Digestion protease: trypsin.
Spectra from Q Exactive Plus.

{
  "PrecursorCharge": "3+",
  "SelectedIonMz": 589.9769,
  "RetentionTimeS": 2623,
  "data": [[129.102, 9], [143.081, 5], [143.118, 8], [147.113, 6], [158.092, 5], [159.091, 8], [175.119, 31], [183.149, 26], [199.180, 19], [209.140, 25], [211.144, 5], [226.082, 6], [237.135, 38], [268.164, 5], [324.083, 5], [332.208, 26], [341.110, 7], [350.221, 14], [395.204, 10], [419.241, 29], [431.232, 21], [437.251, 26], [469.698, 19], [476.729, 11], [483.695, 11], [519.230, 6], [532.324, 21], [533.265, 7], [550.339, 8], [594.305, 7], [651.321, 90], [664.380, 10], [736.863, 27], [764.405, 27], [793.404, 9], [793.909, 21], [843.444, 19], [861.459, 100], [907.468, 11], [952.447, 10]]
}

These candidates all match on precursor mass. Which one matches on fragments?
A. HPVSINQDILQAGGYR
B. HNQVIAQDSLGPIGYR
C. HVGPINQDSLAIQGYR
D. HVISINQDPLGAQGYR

Answer: D
Matched b and y ions stand at 4 for A, 2 for B, 3 for C and 13 for D.

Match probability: 0.99
Peak identities: {"861.46": "y8", "651.32": "y6", "237.14": "b2", "175.12": "y1", "419.24": "b4-H2O", "764.41": "y7", "437.25": "b4", "183.15": "int PL-CO", "332.21": "b3-H2O", "209.14": "a2", "431.23": "y8²⁺", "532.32": "b5-H2O", "350.22": "b3", "907.47": "b8", "664.38": "b6", "395.20": "y3", "550.34": "b5", "594.31": "y5", "268.16": "int PLG", "211.14": "int PL", "158.09": "y1-NH3"}